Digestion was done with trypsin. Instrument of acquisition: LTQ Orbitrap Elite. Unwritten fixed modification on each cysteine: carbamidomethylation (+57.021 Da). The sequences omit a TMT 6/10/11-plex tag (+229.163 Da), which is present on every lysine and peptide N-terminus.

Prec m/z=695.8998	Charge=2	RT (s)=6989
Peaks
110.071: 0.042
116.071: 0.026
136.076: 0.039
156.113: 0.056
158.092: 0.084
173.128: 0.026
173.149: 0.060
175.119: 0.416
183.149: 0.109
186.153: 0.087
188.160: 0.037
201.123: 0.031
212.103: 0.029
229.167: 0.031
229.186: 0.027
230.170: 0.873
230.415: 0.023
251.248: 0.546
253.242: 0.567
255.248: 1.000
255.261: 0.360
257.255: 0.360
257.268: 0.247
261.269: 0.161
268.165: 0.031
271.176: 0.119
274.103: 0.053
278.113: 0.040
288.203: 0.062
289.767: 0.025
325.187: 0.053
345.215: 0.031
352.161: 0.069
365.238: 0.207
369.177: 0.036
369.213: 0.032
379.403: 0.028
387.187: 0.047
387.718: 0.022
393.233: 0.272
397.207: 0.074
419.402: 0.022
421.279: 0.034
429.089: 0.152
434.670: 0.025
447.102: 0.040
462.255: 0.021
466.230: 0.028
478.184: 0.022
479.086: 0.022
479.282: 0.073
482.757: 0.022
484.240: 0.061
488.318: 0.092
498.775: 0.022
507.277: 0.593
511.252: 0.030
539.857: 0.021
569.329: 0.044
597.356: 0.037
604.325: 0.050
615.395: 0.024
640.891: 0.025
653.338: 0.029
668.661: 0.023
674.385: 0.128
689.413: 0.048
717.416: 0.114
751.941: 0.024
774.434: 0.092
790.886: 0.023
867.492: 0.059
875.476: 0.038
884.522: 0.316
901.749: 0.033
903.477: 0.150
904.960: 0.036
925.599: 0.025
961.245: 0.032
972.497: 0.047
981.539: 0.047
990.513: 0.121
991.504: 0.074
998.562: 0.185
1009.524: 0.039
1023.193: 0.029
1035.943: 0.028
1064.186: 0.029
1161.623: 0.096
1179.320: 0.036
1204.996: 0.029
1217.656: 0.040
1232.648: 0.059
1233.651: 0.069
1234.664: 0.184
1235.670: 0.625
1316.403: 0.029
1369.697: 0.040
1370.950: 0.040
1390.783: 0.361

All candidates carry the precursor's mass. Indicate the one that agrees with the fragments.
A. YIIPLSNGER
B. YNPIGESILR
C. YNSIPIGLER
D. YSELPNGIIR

Best fit: B

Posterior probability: 99%
Peak identities:
136.076  imm(Y)
158.092  y1-NH3+
175.119  y1+
230.170  whole tag
268.165  int PIG
271.176  y2-NH3+
274.103  int GES
288.203  y2+
325.187  int NPI
365.238  a1+
387.187  int IGES
393.233  b1+
397.207  int PIGE
479.282  a2+
484.240  int PIGES
488.318  y4+
507.277  b2+
604.325  b3+
674.385  y6+
717.416  b4+
774.434  b5+
867.492  y8-NH3+
884.522  y8+
903.477  b6+
972.497  b7-H2O+
981.539  y9-NH3+
990.513  b7+
998.562  y9+
1390.783  parent+